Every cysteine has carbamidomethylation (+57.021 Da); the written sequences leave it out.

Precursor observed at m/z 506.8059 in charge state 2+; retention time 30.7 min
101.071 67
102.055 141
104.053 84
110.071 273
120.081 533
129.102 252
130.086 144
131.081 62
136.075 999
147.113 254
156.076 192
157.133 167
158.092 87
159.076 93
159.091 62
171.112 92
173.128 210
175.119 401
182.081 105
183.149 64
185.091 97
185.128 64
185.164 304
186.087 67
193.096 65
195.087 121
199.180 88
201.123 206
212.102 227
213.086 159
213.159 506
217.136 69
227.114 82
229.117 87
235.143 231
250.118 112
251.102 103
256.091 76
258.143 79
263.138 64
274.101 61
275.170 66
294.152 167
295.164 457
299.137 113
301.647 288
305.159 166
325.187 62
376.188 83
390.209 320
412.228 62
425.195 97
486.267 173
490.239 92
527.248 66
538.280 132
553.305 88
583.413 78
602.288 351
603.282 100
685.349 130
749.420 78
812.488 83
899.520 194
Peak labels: y1 at 147.113, y1-18 at 129.102, a2 at 173.128, b2 at 201.123, y8 at 899.520, y1-17 at 130.086, y7 at 812.488, y5 at 583.413, b5 at 527.248
Likeliest peptide: ISDNPLLIK (confidence 90%)
Chemical formula: C46H81N11O14; Calculated monoisotopic mass: 1011.5964 Da; Intensity explained: 14%; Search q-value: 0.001

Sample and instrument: In terms of species, the sample is from Arabidopsis thaliana. Experimental condition: material: anthers; time: flower stage 12-15; genotype: wild type; extract: anti-FLAG immunoprecipitation. Proteolytic enzyme: trypsin. The spectra come from LTQ, and fragmentation was by HCD.